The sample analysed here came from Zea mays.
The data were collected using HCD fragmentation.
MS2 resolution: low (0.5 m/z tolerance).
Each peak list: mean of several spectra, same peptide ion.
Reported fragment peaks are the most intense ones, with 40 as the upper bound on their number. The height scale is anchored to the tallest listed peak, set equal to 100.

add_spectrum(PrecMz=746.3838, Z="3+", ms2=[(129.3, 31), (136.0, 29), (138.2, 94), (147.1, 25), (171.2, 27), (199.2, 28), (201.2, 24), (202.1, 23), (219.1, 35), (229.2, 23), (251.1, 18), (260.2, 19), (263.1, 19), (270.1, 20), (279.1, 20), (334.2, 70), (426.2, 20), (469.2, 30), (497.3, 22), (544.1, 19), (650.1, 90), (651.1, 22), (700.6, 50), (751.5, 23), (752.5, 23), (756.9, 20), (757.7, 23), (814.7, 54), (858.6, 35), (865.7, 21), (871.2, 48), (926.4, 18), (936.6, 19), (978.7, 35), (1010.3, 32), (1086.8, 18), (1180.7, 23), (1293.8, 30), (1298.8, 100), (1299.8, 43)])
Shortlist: {"AM(ox)DYIDLTPDIDTRVELIK": "99%"}
Modifications: oxidation on M2 | Chemical formula: C98H161N23O34S | Calculated monoisotopic mass: 2236.1297 Da | Bonds covered: 11 of 18 | Order taken from the database: A1-M2, P9-D10, I11-D12, T13-L17
Ion assignments: 1298.8 -> y11, 650.1 -> y11++, 334.2 -> b3, 814.7 -> y14++, 700.6 -> y12++, 871.2 -> y15++, 1299.8 -> y11 isotope, 219.1 -> b2, 858.6 -> y7, 1010.3 -> y17++, 469.2 -> a4, 136.0 -> Imm-Y, 147.1 -> y1, 201.2 -> b2-H2O, 497.3 -> b4, 756.9 -> y13++, 544.1 -> y9++, 260.2 -> y2, 1086.8 -> y9